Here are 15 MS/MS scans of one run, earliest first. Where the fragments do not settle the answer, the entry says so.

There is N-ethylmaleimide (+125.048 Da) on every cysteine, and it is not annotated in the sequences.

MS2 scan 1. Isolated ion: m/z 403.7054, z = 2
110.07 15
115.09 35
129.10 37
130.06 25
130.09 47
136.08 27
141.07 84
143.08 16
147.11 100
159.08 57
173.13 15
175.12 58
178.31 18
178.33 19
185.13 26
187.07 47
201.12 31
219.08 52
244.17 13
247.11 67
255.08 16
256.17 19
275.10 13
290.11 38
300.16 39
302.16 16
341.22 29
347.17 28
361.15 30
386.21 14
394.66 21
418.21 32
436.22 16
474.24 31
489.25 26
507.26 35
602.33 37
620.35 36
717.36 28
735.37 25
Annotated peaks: 129.10 y1-H2O, 130.09 y1-NH3, 147.11 y1, 159.08 a2, 187.07 b2, 256.17 int(LAA), 300.16 b3, 302.16 y5-NH3^2+, 347.17 y2-H2O, 361.15 int(AAW(+31.99)), 418.21 y3-H2O, 436.22 y3, 474.24 int(LAAW(+31.99)), 489.25 y4-H2O, 507.26 y4, 620.35 y5, 717.36 y6-H2O, 735.37 y6
Suggested sequence: ADLAAW(+31.99)K
Estimated probability: 0.90
Could also be: none found
Calculated monoisotopic mass: 805.3970 Da; Error: -1.0 ppm; Intensity explained: 49%; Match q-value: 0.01; Measured neutral mass: 805.396 Da

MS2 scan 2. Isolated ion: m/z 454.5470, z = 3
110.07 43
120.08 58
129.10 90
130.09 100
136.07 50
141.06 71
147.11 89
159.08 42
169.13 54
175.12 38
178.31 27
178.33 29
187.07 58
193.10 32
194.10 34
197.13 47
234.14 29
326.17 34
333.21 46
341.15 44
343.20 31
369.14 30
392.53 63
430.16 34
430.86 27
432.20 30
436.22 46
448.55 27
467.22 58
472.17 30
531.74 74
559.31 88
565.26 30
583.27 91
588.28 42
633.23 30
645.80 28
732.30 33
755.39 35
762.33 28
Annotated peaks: 110.07 imm H, 129.10 y1-H2O, 130.09 y1-NH3, 147.11 y1, 159.08 a2, 169.13 int(VP-CO), 187.07 b2, 197.13 int(VP), 333.21 y3, 392.53 y10^3+, 430.86 y11^3+, 448.55 parent-H2O^3+, 467.22 y8^2+, 531.74 y9^2+, 565.26 y5-H2O, 583.27 y5, 588.28 y10^2+, 645.80 y11^2+, 762.33 b7-NH3
Suggested sequence: ADIEHNVPESVK with an aluminium ion in place of three protons (+23.958 Da); the site is not settled
Estimated probability: 0.90
Could also be: none found
Measured neutral mass: 1360.619 Da

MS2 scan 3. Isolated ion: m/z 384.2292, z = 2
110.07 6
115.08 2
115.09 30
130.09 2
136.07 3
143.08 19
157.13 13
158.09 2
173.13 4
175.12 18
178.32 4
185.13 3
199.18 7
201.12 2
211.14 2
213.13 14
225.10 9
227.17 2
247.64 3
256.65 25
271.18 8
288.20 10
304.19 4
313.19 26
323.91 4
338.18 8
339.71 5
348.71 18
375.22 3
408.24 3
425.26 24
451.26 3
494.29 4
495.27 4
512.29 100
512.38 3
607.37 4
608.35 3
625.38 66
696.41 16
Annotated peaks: 110.07 imm H, 115.09 a2, 143.08 b2, 157.13 int(AL-CO), 158.09 y1-NH3, 173.13 int(LS-CO), 175.12 y1, 185.13 int(AL), 201.12 int(LS), 225.10 int(SH), 247.64 y4-H2O^2+, 256.65 y4^2+, 271.18 y2-NH3, 288.20 y2, 304.19 y5-H2O^2+, 313.19 y5^2+, 338.18 int(LSH), 339.71 y6-H2O^2+, 348.71 y6^2+, 375.22 parent-H2O^2+, 408.24 y3-NH3, 425.26 y3, 451.26 int(LSHL), 494.29 y4-H2O, 495.27 y4-NH3, 512.29 y4, 607.37 y5-H2O, 608.35 y5-NH3, 625.38 y5, 696.41 y6
Suggested sequence: AALSHLR
Estimated probability: 0.98
Could also be: none found
Calculated monoisotopic mass: 766.4450 Da; Error: -1.5 ppm; Intensity explained: 91%; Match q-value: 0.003; Measured neutral mass: 766.444 Da

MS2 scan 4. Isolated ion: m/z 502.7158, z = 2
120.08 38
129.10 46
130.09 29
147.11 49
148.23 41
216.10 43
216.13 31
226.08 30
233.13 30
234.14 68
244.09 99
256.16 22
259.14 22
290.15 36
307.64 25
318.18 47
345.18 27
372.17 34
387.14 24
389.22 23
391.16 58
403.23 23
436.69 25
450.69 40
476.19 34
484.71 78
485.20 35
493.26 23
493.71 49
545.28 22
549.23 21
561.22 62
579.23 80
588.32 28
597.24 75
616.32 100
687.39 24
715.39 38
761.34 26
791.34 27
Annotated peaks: 120.08 imm F, 129.10 y1-H2O, 130.09 y1-NH3, 147.11 y1, 216.10 a2, 216.13 y2-H2O, 226.08 b2-H2O, 234.14 y2, 244.09 b2, 307.64 y5^2+, 372.17 y6-H2O^2+, 387.14 y3, 391.16 b3, 436.69 y7-H2O^2+, 493.71 parent-H2O^2+, 597.24 y5-NH3, 761.34 y6
Suggested sequence: NEFNLESK with an aluminium ion in place of three protons (+23.958 Da) (unlocalised)
Estimated probability: 0.90
Could also be: none found
Measured neutral mass: 1003.417 Da

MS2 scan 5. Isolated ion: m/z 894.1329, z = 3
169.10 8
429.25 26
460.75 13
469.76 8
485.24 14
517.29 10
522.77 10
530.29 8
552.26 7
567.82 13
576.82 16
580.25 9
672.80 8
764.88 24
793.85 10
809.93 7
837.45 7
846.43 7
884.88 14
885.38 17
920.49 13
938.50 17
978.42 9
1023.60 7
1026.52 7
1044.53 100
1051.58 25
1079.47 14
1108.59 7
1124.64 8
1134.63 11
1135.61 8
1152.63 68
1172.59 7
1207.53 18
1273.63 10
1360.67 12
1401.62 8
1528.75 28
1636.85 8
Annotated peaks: 169.10 int(PA), 429.25 y4, 460.75 b9-H2O^2+, 469.76 b9^2+, 485.24 int(PASTQ), 517.29 b10-H2O^2+, 522.77 y10^2+, 530.29 y5, 567.82 b11-H2O^2+, 576.82 b11^2+, 764.88 y15^2+, 809.93 b16-H2O^2+, 837.45 b8, 846.43 y8, 920.49 b9-H2O, 938.50 b9, 1026.52 y10-H2O, 1044.53 y10, 1051.58 b10, 1124.64 a11, 1134.63 b11-H2O, 1135.61 b11-NH3, 1152.63 b11, 1172.59 y11, 1273.63 y12, 1360.67 y13, 1528.75 y15, 1636.85 b16
Suggested sequence: QPRPVSTATITPASTQPTSTQTPANK
Estimated probability: 0.90
Could also be: none found
Calculated monoisotopic mass: 2679.3828 Da; Error: -2.2 ppm; Intensity explained: 79%; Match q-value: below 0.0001; Measured neutral mass: 2679.377 Da

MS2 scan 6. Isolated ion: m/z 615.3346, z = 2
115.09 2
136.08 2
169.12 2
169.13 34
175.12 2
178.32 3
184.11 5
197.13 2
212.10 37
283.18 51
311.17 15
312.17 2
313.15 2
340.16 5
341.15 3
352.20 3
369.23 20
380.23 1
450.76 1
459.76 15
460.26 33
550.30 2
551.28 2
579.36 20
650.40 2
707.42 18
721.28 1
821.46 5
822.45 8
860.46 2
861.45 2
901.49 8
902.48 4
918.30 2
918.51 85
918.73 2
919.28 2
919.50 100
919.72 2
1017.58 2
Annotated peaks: 169.13 int(PV-CO), 175.12 y1, 184.11 a3, 197.13 int(PV), 212.10 b3, 283.18 a4, 311.17 b4, 341.15 int(PN(+0.98)GA), 352.20 y3-NH3, 369.23 y3, 460.26 y9^2+, 551.28 int(PN(+0.98)GAPI), 579.36 y5, 650.40 y6, 707.42 y7, 822.45 y8, 861.45 b10, 902.48 y9-NH3, 919.50 y9
Suggested sequence: GGPVPN(+0.98)GAPIPPR
Estimated probability: 0.98
Could also be: none found
Calculated monoisotopic mass: 1228.6564 Da; Error: -1.4 ppm; Intensity explained: 71%; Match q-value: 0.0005; Measured neutral mass: 1228.655 Da

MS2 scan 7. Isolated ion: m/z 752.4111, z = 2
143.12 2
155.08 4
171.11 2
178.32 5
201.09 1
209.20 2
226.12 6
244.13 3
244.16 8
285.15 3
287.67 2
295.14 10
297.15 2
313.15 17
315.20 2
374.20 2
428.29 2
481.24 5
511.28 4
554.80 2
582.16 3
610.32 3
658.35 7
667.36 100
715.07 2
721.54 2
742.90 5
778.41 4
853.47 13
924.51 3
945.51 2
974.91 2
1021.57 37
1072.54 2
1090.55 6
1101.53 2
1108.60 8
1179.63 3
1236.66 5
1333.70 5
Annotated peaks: 143.12 a2, 155.08 int(PG), 171.11 b2, 201.09 int(AE), 226.12 int(PGA), 244.16 y2, 313.15 int(PGAS), 315.20 y3, 428.29 y4, 481.24 int(PGASPA), 511.28 y11^2+, 554.80 y12^2+, 610.32 y14-NH3^2+, 658.35 y15-H2O^2+, 667.36 y15^2+, 853.47 y9, 924.51 y10, 1021.57 y11, 1108.60 y12, 1179.63 y13, 1236.66 y14, 1333.70 y15
Suggested sequence: AVPGASPAPGAAELAPK
Estimated probability: 0.99
Could also be: none found
Calculated monoisotopic mass: 1502.8093 Da; Error: -1.1 ppm; Intensity explained: 81%; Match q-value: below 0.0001; Measured neutral mass: 1502.808 Da

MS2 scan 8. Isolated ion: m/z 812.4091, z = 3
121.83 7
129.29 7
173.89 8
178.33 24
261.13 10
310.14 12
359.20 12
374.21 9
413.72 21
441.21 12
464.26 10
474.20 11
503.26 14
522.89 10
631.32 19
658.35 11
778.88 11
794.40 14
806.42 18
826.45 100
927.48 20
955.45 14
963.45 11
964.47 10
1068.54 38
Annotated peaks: 359.20 y3, 413.72 y8^2+, 441.21 int(PSGAQ), 464.26 y9^2+, 658.35 y6, 806.42 parent-H2O^3+, 826.45 y8, 927.48 y9, 955.45 b9, 1068.54 b10
Suggested sequence: TASTESLHQLPSGAQTPAAEVPSR
Estimated probability: 0.90
Could also be: none found
Calculated monoisotopic mass: 2434.2088 Da; Error: -1.4 ppm; Intensity explained: 59%; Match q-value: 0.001; Measured neutral mass: 2434.205 Da

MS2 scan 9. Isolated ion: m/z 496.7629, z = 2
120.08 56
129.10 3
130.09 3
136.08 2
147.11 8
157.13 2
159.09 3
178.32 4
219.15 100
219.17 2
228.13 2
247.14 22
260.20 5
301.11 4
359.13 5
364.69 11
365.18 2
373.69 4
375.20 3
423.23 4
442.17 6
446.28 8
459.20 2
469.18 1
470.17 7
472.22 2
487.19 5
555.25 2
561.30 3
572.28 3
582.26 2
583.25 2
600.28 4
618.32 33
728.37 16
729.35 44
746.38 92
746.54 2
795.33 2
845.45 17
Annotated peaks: 120.08 imm F, 129.10 y1-H2O, 130.09 y1-NH3, 147.11 y1, 159.09 imm W, 219.15 a2, 228.13 int(VQ), 247.14 b2, 260.20 y2, 301.11 int(QGD), 359.13 int(GDW), 364.69 y6-H2O^2+, 365.18 y6-NH3^2+, 373.69 y6^2+, 375.20 b3, 423.23 y7^2+, 446.28 y3, 472.22 int(GDWI), 487.19 int(QGDW), 561.30 y4, 618.32 y5, 728.37 y6-H2O, 729.35 y6-NH3, 746.38 y6, 845.45 y7
Suggested sequence: FVQGDWIK
Estimated probability: 0.99
Could also be: none found
Calculated monoisotopic mass: 991.5127 Da; Error: -1.5 ppm; Intensity explained: 91%; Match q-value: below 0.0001; Measured neutral mass: 991.511 Da

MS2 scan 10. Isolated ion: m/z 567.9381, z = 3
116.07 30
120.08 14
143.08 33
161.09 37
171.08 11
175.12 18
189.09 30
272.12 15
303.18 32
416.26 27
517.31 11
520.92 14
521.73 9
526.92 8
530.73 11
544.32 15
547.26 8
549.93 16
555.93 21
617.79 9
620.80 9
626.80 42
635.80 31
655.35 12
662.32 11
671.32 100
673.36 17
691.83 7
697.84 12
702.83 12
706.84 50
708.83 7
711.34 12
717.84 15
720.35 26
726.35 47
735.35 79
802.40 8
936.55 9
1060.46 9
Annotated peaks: no ion series assigned
Suggested sequence: unassigned
Measured neutral mass: 1700.792 Da

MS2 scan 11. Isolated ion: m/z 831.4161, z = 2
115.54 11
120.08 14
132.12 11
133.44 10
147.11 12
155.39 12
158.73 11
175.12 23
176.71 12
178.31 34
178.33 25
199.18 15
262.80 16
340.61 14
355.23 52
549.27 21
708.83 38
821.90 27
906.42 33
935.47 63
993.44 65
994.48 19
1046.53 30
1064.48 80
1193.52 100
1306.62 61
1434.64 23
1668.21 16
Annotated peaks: 175.12 y1, 199.18 a2, 355.23 b3, 549.27 y5, 708.83 y13-H2O^2+, 821.90 parent-H2O^2+, 906.42 y8, 993.44 y9, 1064.48 y10, 1193.52 y11, 1306.62 y12, 1434.64 y13
Suggested sequence: LLQLEASDELSSAER selected as M+1
Estimated probability: 0.90
Could also be: none found
Calculated monoisotopic mass: 1659.8315 Da; Intensity explained: 63%; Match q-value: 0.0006; Measured neutral mass: 1660.818 Da (M+1 peak)

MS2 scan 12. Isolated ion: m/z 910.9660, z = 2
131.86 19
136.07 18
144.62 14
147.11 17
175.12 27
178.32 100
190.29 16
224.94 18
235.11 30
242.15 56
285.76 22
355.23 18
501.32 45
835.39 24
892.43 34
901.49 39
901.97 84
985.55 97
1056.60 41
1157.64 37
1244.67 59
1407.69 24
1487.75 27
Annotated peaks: 136.07 imm Y, 147.11 y1, 235.11 b2, 901.97 parent-H2O^2+, 985.55 y9, 1056.60 y10, 1157.64 y11, 1244.67 y12, 1487.75 y14
Suggested sequence: AYVDQSTAPEVLETGIK
Estimated probability: 0.90
Could also be: none found
Calculated monoisotopic mass: 1819.9204 Da; Error: -1.6 ppm; Intensity explained: 47%; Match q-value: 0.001; Measured neutral mass: 1819.917 Da

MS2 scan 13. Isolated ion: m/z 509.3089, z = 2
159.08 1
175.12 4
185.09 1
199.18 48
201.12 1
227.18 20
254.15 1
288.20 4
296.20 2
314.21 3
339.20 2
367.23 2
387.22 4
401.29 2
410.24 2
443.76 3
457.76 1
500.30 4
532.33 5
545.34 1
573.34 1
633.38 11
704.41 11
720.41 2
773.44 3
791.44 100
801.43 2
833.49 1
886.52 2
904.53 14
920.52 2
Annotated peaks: 159.08 int(SA), 175.12 y1, 199.18 a2, 201.12 int(LS), 227.18 b2, 288.20 y2, 296.20 b3-H2O, 314.21 b3, 367.23 b4-H2O, 387.22 y7-H2O^2+, 401.29 y3, 443.76 y8-H2O^2+, 500.30 parent-H2O^2+, 532.33 y4, 633.38 y5, 704.41 y6, 773.44 y7-H2O, 791.44 y7, 886.52 y8-H2O, 904.53 y8
Suggested sequence: ILSATMLLR
Estimated probability: 0.99
Could also be: none found
Calculated monoisotopic mass: 1016.6052 Da; Error: -2.0 ppm; Intensity explained: 93%; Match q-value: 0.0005; Measured neutral mass: 1016.603 Da

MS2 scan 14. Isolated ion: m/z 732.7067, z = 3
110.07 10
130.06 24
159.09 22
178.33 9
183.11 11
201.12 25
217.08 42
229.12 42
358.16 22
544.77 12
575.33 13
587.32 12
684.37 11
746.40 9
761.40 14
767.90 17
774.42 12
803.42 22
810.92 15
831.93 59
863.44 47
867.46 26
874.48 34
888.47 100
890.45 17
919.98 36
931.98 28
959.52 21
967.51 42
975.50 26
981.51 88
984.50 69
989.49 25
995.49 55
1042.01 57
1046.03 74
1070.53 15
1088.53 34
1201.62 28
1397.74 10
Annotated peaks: 110.07 imm H, 159.09 imm W, 201.12 a2, 217.08 y2-H2O, 229.12 b2, 358.16 b3, 544.77 b10^2+, 575.33 int(PVHAGL), 684.37 b6, 767.90 b14^2+, 803.42 b15^2+, 831.93 b16^2+, 863.44 y16^2+, 888.47 b17^2+, 919.98 y17^2+, 975.50 y18-H2O^2+, 981.51 b18^2+, 984.50 y18^2+, 995.49 y9, 1042.01 y19^2+, 1046.03 b19^2+, 1070.53 b10-H2O, 1088.53 b10, 1201.62 b11, 1397.74 b13
Suggested sequence: LDELGRPYGSLPVHAGLWES
Estimated probability: 0.99
Could also be: none found
Calculated monoisotopic mass: 2195.1011 Da; Error: -1.3 ppm; Intensity explained: 76%; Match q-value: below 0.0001; Taxon: Rhodotorula toruloides; Measured neutral mass: 2195.098 Da

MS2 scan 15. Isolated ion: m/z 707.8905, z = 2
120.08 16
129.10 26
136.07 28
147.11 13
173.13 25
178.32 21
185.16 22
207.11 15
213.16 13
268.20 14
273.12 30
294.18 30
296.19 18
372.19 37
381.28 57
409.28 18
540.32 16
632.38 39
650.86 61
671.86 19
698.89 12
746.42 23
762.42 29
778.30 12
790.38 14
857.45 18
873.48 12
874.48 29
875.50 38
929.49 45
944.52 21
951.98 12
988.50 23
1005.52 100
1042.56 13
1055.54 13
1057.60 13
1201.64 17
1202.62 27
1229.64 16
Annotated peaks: no ion series assigned
Suggested sequence: none found
Measured neutral mass: 1413.766 Da

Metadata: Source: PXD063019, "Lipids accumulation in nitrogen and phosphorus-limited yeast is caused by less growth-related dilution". Organisms in this study: Yarrowia lipolytica and Rhodotorula toruloides. Experimental condition: strain: IFO0880; material: cells; method: label-free data-dependent acquisition, Orbitrap Fusion Lumos. Cleaved with trypsin. Fragmentation type: HCD.